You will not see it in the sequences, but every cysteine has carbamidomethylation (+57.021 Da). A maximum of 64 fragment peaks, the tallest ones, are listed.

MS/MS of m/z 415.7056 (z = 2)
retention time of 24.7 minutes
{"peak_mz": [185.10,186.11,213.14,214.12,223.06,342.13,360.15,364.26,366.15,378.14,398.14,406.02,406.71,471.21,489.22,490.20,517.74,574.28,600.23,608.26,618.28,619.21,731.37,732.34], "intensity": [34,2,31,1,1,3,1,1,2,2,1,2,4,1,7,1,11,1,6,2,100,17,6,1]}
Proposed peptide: VIEEHFG
Est. probability: 99%
Other candidates: none
Modifications: none
Monoisotopic mass: 829.3970 Da
Mass error: -0.4 ppm
Share of listed intensity explained: 90%
Cleavages seen: 6 of 6
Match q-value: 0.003
Measured neutral mass: 829.397 Da
Cleavage: one end was not made by the enzyme
Fragment matches: 185.10 a2+ | 213.14 b2+ | 223.06 y2+ | 360.15 y3+ | 378.14 b6++ | 406.71 precursor-H2O++ | 489.22 y4+ | 490.20 y4+ iso1 | 600.23 y5-H2O+ | 608.26 b5+ | 618.28 y5+ | 619.21 y5+ iso1 | 731.37 y6+ | 732.34 y6+ iso1

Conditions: Sample conditions: run type: standard; material: synthetic tryptic peptide pool. The spectra come from Orbitrap Fusion ETD, and fragmentation was by CID. Fragment tolerance: 0.5 m/z. Material: synthetic peptides.